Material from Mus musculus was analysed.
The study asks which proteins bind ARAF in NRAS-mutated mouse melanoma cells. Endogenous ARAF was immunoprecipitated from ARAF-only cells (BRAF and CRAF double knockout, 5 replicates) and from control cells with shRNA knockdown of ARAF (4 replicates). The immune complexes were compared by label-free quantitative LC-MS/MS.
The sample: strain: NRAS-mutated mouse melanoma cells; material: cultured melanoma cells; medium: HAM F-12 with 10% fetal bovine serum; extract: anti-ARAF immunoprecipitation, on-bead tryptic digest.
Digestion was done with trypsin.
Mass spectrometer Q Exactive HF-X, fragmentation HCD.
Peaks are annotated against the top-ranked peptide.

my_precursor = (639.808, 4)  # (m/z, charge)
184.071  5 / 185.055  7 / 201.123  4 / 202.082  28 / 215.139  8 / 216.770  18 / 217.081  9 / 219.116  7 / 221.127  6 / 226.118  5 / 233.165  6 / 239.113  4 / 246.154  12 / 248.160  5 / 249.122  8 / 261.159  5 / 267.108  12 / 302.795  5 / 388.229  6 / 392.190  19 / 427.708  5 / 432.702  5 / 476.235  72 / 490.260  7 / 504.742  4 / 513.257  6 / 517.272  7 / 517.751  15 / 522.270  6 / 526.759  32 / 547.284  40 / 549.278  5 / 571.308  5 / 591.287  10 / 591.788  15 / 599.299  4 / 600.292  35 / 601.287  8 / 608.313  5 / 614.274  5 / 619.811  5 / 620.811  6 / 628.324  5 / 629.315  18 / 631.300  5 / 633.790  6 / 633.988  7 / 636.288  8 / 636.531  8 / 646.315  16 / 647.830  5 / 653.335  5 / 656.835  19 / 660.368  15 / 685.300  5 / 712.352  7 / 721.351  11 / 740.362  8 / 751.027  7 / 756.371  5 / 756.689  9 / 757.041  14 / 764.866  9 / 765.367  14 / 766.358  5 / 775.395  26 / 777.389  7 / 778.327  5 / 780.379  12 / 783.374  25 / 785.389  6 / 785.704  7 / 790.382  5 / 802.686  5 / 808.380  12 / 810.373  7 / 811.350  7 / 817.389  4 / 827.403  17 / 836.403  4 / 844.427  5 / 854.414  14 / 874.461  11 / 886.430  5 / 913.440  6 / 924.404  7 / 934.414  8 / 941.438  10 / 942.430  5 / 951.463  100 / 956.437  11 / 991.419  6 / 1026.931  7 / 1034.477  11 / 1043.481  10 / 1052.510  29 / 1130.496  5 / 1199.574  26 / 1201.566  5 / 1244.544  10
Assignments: 388.229 is y3, 517.272 is y4, 646.315 is y5, 783.374 is y6, 392.190 is y6²⁺, 854.414 is y7, 427.708 is y7²⁺, 951.463 is y8, 476.235 is y8²⁺, 1052.510 is y9, 526.759 is y9²⁺, 1199.574 is y10, 600.292 is y10²⁺, 656.835 is y11²⁺, 721.351 is y12²⁺, 764.866 is y13²⁺, 808.380 is y14²⁺, 202.082 is b2, 827.403 is b8, 941.438 is b9, 1244.544 is b12, 765.367 is y6-H2O, 836.403 is y7-H2O, 517.751 is y9-H2O²⁺, 591.287 is y10-H2O²⁺, 647.830 is y11-H2O²⁺, 712.352 is y12-H2O²⁺, 184.071 is b2-H2O, 185.055 is b2-NH3, 810.373 is b8-NH3, 924.404 is b9-NH3, 217.081 is int(SE), 221.127 is int(FT-CO), 233.165 is int(IF-CO), 239.113 is int(HE-CO), 249.122 is int(FT), 261.159 is int(IF), 267.108 is int(HE), 653.335 is int(PRSPTN)
Peptide call: NSSPRSPTNSSEIFTPAHEENVR - high
Monoisotopic mass: 2555.2001 Da
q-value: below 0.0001
Source protein: Mapk-regulated corepressor-interacting protein 1 (Mcrip1, Q3UGS4)
Residues: 16-38
Protein's organism: Mus musculus
Residues the ladder does not order: N1-S2, S3-T8, N21-R23